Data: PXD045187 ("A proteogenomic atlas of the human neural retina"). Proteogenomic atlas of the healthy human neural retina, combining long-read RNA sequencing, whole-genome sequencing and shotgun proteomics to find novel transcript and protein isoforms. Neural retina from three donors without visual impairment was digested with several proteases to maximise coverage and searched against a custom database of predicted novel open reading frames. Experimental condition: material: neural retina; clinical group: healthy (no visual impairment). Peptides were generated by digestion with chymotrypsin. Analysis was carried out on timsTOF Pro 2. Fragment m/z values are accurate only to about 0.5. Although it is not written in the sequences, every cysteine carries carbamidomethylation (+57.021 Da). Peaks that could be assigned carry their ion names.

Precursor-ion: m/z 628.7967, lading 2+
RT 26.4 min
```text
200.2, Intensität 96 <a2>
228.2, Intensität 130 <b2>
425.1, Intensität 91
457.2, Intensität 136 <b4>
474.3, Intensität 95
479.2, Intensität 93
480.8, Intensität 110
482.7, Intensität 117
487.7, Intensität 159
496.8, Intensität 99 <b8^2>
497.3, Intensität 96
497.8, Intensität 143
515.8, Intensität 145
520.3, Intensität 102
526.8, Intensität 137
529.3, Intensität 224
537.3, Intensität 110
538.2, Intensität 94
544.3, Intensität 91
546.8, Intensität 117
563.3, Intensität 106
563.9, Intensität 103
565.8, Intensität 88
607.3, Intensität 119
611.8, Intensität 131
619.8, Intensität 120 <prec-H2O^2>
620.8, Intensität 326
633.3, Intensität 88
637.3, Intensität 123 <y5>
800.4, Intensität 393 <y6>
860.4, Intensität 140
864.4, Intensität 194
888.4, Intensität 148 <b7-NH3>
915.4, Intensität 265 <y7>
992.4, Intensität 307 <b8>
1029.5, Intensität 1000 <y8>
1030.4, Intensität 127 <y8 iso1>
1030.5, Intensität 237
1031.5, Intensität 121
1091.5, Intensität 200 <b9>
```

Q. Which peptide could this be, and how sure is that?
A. NLNDYRESVF
P(correct): 0.99

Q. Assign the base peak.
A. m/z 1029.5 corresponds to y8, i.e. the last 8 residues (NDYRESVF), charge 1+.

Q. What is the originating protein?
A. Acidic leucine-rich nuclear phosphoprotein 32 family member B (ANP32B, Q92688), residues 127 to 136.